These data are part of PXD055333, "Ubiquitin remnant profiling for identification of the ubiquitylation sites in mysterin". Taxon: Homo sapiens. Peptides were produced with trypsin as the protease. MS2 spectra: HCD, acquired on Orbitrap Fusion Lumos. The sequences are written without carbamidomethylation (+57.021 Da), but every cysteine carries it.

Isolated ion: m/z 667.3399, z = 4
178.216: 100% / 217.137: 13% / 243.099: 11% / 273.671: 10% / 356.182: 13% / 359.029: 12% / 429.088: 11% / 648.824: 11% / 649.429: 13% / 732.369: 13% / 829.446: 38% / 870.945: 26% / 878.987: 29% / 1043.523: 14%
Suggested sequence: (ac)-AELVQGQSAPVGMK(gg)AEGFVDALHR, 0.60
Measured neutral mass: 2665.330 Da
Ion assignments:
- y15++, 870.945
- y9, 1043.523
- b3, 356.182
- b2, 243.099